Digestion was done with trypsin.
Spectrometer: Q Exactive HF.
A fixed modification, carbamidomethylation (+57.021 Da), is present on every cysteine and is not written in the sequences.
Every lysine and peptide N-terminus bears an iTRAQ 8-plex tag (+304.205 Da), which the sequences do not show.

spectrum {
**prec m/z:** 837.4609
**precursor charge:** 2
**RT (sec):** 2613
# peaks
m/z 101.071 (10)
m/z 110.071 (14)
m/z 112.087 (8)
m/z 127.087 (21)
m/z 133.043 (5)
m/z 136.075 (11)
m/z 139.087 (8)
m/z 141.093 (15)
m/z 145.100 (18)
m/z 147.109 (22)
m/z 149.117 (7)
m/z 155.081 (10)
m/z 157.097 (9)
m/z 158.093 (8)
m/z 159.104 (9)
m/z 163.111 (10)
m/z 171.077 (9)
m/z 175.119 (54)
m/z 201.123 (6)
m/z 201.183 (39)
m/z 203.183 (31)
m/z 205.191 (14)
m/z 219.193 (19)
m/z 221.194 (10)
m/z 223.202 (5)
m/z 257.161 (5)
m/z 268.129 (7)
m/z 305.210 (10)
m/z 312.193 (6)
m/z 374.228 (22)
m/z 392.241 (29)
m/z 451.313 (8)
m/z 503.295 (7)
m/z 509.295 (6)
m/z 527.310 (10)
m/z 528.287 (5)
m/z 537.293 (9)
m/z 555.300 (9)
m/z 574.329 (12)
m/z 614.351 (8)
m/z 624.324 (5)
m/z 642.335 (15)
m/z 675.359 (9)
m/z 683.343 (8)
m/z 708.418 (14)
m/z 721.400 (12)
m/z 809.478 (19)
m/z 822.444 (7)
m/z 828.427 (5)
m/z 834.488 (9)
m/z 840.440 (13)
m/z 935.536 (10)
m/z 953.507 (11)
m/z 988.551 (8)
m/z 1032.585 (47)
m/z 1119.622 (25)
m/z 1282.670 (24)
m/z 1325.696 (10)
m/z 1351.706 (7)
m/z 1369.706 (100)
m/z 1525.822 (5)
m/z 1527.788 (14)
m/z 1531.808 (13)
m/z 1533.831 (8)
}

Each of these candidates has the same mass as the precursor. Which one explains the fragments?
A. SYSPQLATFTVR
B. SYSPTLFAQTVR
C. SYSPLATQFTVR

SYSPTLFAQTVR, option B. Matches among the b and y ions: 8 for A, 14 for B and 9 for C.

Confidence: confident
Ion assignments:
  101.071 Imm-Q
  112.087 Imm-R-NH3
  136.075 Imm-Y
  158.093 y1-NH3
  175.119 y1
  257.161 y2-NH3
  305.210 whole tag
  312.193 internal-PTL
  392.241 b1
  503.295 y4
  527.310 a2
  537.293 b2-H2O
  555.300 b2
  574.329 y5
  614.351 a3
  624.324 b3-H2O
  642.335 b3
  721.400 y6
  822.444 b5-H2O
  834.488 y7
  840.440 b5
  935.536 y8
  953.507 b6
  1032.585 y9
  1119.622 y10
  1282.670 y11